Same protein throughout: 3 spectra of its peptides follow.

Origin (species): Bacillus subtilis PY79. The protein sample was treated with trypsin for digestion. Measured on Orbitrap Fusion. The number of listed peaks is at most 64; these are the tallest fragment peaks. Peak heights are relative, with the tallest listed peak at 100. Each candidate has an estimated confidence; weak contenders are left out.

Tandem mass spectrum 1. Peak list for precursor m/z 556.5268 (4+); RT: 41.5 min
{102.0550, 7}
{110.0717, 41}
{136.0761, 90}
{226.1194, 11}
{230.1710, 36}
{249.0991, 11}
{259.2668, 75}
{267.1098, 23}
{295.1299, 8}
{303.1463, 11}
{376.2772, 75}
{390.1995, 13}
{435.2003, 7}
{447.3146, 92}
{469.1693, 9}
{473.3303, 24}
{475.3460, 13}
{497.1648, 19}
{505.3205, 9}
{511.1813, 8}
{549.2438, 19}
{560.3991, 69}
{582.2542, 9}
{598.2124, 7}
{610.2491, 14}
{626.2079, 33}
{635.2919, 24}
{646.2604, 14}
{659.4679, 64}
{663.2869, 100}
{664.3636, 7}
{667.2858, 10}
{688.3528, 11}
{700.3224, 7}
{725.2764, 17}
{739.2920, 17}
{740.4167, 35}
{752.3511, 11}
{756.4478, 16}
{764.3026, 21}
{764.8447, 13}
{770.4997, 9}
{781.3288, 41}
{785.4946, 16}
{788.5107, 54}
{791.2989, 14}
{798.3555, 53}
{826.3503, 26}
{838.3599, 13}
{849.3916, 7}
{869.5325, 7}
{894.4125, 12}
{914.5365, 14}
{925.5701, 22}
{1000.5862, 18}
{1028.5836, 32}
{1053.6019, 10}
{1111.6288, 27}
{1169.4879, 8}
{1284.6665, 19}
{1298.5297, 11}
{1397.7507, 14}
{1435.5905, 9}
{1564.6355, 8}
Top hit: YRDNNYLDDEHEVIAK(tmt)
Confidence: 0.99
Other candidates: nothing close
Peak labels:
102.0550 imm(E)
110.0717 imm(H)
136.0761 imm(Y)
230.1710 cleaved tag
249.0991 int. EH-H2O
267.1098 int. EH
303.1463 b2-NH3
376.2772 y1
435.2003 b3
447.3146 y2
497.1648 int. DDEH
511.1813 int. DEHE
549.2438 b4
560.3991 y3
635.2919 a5
646.2604 b5-NH3
659.4679 y4
663.2869 b5
770.4997 y5-H2O
788.5107 y5
798.3555 a6
826.3503 b6
925.5701 y6
1169.4879 b9
1284.6665 y9
1298.5297 b10
1397.7507 y10
1435.5905 b11
1564.6355 b12

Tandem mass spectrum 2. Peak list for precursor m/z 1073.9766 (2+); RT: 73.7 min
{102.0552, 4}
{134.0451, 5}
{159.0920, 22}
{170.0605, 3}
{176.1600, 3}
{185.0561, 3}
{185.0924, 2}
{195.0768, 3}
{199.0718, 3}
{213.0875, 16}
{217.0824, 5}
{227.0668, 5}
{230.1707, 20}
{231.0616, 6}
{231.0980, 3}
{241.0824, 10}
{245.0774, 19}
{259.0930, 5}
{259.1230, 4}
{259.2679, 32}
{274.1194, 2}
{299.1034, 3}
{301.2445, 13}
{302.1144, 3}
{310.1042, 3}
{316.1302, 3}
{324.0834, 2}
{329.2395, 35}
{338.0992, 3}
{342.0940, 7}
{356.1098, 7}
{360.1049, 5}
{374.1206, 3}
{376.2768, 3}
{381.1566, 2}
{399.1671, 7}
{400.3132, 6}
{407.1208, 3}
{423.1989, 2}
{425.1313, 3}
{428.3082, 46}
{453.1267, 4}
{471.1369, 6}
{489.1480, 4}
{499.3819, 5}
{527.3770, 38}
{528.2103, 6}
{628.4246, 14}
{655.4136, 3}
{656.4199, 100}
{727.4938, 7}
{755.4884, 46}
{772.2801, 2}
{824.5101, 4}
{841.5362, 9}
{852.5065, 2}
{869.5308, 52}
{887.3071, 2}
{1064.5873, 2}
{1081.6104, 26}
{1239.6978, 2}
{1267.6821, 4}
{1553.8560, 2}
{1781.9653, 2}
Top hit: (tmt)-VVVEVNPDWEEDDEED
Confidence: 0.99
Other candidates: nothing close
Peak labels:
102.0552 imm(E)
134.0451 y1
159.0920 imm(W)
185.0924 int. PD-CO
213.0875 int. PD
230.1707 cleaved tag
231.0616 int. DD
231.0980 int. EE-CO
241.0824 int. EE-H2O
245.0774 y2-H2O
259.0930 int. EE
274.1194 int. DW-CO
301.2445 a1
302.1144 int. DW
316.1302 int. WE
329.2395 b1
342.0940 int. EDD-H2O
360.1049 int. EDD
374.1206 y3-H2O
399.1671 int. PDW
400.3132 a2
428.3082 b2
489.1480 y4-H2O
499.3819 a3
527.3770 b3
528.2103 int. PDWE
628.4246 a4
656.4199 b4
727.4938 a5
755.4884 b5
772.2801 int. PDWEED
841.5362 a6
852.5065 b6-NH3
869.5308 b6
1064.5873 b8-NH3
1081.6104 b8
1239.6978 a9
1267.6821 b9

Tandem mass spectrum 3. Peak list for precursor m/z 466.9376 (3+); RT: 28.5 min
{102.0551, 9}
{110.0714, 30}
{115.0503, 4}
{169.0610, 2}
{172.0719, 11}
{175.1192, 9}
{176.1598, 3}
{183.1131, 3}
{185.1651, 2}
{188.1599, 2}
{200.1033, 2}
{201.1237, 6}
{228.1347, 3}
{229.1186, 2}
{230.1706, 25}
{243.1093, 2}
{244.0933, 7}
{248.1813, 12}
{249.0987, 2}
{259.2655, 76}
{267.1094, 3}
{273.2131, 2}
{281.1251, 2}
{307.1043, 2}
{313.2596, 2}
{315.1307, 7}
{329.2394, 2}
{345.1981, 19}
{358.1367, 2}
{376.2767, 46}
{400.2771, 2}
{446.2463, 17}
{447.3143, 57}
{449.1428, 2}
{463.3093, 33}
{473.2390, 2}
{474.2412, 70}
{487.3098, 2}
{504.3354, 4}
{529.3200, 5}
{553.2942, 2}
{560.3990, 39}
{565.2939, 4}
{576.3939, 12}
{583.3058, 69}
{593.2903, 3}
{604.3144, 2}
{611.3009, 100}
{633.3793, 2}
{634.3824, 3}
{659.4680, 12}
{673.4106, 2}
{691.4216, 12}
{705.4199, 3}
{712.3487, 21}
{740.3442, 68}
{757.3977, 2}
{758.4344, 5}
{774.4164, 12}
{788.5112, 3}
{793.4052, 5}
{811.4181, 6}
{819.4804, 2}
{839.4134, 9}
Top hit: (tmt)-DEHEVIAK(tmt)
Confidence: 0.99
Other candidates: nothing close
Peak labels:
102.0551 imm(E)
110.0714 imm(H)
201.1237 int. EV-CO
229.1186 int. EV
230.1706 cleaved tag
249.0987 int. EH-H2O
267.1094 int. EH
345.1981 b1
376.2767 y1
446.2463 a2
447.3143 y2
474.2412 b2
560.3990 y3
583.3058 a3
593.2903 b3-H2O
611.3009 b3
659.4680 y4
712.3487 a4
740.3442 b4
788.5112 y5
811.4181 a5
839.4134 b5

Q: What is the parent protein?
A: Spore coat protein E (cotE, P14016).

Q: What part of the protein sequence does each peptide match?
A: YRDNNYLDDEHEVIAK (91-106), DEHEVIAK (99-106), VVVEVNPDWEEDDEED (143-158).

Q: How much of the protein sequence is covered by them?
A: 32 of 181 residues (18%).